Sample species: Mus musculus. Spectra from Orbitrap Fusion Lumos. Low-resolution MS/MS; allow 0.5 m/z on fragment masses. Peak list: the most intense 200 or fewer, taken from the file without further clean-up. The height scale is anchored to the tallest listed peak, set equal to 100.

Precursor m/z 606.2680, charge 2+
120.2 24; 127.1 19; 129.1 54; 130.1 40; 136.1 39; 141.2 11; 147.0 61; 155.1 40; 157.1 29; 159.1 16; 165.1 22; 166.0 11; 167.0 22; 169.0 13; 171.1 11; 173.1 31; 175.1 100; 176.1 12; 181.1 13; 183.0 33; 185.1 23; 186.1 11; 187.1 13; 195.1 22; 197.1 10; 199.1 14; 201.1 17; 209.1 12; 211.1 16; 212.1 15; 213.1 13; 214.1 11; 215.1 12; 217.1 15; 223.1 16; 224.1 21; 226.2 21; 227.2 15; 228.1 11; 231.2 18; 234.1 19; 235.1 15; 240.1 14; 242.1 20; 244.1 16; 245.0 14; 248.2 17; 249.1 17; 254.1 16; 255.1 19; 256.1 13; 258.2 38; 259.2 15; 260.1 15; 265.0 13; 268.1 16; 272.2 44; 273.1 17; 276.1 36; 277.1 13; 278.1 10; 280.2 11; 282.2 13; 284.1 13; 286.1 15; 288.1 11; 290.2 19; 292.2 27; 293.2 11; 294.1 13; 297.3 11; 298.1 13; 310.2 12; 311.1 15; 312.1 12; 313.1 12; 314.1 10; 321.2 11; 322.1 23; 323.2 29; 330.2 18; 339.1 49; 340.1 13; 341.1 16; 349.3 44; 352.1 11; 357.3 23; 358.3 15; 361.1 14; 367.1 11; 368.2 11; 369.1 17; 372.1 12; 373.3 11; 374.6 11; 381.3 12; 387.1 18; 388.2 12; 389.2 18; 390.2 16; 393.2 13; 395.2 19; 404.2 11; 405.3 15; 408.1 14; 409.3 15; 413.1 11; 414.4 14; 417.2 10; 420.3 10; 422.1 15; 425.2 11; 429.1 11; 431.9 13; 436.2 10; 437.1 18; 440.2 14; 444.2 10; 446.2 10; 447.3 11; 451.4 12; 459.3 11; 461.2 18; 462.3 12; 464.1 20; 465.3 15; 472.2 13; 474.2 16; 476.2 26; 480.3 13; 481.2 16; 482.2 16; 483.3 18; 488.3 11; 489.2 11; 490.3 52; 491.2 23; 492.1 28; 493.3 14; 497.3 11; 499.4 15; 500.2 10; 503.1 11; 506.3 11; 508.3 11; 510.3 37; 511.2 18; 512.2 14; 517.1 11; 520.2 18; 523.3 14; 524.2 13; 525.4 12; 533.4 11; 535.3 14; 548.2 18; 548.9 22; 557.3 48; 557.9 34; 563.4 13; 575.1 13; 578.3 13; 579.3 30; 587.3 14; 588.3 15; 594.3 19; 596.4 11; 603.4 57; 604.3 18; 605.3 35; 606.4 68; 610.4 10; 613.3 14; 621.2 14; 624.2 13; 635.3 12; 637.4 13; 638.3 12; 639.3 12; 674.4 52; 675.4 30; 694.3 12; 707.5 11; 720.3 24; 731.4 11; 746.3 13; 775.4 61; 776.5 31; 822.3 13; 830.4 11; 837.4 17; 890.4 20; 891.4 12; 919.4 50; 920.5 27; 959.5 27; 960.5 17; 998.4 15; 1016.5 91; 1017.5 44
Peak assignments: 175.1 y1; 1016.5 y10-H3PO4; 775.4 y7; 603.4 y5; 490.3 y4; 674.4 y6; 339.1 b4-H3PO4; 557.3 p-H3PO4 2+; 1017.5 y10-H3PO4 isotope; 155.1 b2; 776.5 y7 isotope; 675.4 y6 isotope; 157.1 y1-H2O; 959.5 y9-H3PO4; 491.2 y4 isotope; 322.1 b3; 224.1 b3-H3PO4; 890.4 y8; 127.1 a2; 290.2 y2; 389.2 y3; 437.1 b4; 604.3 y5 isotope; 960.5 y9-H3PO4 isotope; 440.2 b5-H3PO4; 294.1 a3; 891.4 y8 isotope
Top candidate: PGS[+79.9663]DTALTVDR - 0.98
Modified residues: phosphorylation on S3; Calculated mass: 1210.5231 Da; Share of listed intensity explained: 24%; Bonds covered: 9 of 10; Source protein: Transmembrane and coiled-coil domain protein 3 (Tmcc3, Q8R310); Location: 2-12; Observed mass: 1210.521 Da